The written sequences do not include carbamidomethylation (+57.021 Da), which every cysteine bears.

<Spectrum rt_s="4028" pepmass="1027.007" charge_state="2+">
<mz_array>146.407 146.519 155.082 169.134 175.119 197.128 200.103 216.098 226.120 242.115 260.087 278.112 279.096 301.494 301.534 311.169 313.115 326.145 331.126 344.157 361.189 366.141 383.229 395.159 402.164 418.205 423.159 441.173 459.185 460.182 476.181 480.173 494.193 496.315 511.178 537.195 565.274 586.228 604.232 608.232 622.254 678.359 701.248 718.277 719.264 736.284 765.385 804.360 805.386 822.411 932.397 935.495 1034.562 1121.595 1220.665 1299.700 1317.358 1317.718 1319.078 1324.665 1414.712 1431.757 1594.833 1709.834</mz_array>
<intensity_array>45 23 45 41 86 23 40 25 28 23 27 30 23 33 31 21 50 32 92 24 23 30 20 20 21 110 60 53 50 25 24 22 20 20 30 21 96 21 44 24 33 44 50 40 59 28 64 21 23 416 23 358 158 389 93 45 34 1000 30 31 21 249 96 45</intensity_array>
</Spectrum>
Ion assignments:
175.119	y1 +R
418.205	y4 +GGE
565.274	y5 +F
678.359	y6 +L
765.385	y7 +S
822.411	y8 +G
935.495	y9 +I
1034.562	y10 +V
1121.595	y11 +S
1220.665	y12 +V
1317.718	y13 +P
1431.757	y14 +N
1594.833	y15 +Y
200.103	b3 +GAA
344.157	b5 +GS
459.185	b6 +D
622.254	b7 +Y
736.284	b8 +N
805.386	y8-NH3
1299.700	y13-H2O
326.145	b5-H2O
441.173	b6-H2O
604.232	b7-H2O
718.277	b8-H2O
719.264	b8-NH3
169.134	int(PV-CO)
197.128	int(PV)
216.098	int(AGS)
260.087	int(GSD)
278.112	int(YN)
279.096	int(DY)
311.169	int(NPV)
331.126	int(AGSD)
383.229	int(PVSV)
480.173	int(SDYN)
496.315	int(PVSVI)
First choice: GAAGSDYNPVSVIGSLFGGER
Posterior probability: 99%
Other possibilities: nothing close
Modified residues: none
Formula: C89H137N25O31
Theoretical neutral mass: 2051.9912 Da
Explained intensity: 82%
Backbone bonds with an ion: 15 of 20
Organism: Streptomyces peucetius

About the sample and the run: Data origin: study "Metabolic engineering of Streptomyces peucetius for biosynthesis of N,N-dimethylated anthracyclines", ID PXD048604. The sample derives from Streptomyces peucetius subsp. caesius. Protease used: trypsin. Fragmentation: HCD; instrument: Q Exactive HF.